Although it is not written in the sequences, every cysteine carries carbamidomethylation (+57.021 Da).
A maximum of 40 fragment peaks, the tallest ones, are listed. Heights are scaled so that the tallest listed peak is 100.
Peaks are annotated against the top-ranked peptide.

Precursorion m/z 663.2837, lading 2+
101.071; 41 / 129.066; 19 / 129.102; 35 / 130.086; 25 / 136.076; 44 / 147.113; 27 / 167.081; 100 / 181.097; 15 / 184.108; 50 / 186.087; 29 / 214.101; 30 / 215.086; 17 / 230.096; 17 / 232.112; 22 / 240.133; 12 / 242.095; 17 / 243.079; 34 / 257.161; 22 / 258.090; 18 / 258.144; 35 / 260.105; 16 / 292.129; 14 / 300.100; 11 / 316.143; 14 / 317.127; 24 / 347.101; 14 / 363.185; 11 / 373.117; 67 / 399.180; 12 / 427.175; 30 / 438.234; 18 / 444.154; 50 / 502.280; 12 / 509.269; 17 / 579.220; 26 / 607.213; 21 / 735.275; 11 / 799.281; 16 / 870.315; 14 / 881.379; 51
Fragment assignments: y1 (147.113) | y3 (438.234) | y4 (509.269) | y7 (881.379) | b2 (260.105) | b3 (317.127) | y1-H2O (129.102) | y1-NH3 (130.086) | y2-H2O (257.161) | y2-NH3 (258.144) | b2-H2O (242.095) | b2-NH3 (243.079) | b3-NH3 (300.100) | b4-H2O (427.175) | b7-H2O (799.281) | b8-H2O (870.315) | a1 (101.071) | a2 (232.112) | internal GQ (186.087) | internal PC-CO (230.096) | internal PC (258.090) | internal YQ (292.129) | internal CDA (347.101) | internal PCD (373.117) | internal PCDA (444.154) | internal PCDAY (607.213) | internal PCDAYQ (735.275) | imm Y (136.076)
Call: QMGQPCDAYQK
Confidence: 99%
PTMs: only the fixed ones
Chemical formula: C54H84N16O19S2
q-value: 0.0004
Source protein: Desmoplakin (DSP, P15924)
Protein's organism: Homo sapiens

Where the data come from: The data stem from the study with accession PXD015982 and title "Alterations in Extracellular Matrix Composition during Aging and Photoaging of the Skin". The biological material was derived from Homo sapiens. Experimental condition: material: skin, inner arm (sun-protected). Peptides were generated by digestion with trypsin. The instrument was LTQ Orbitrap Velos.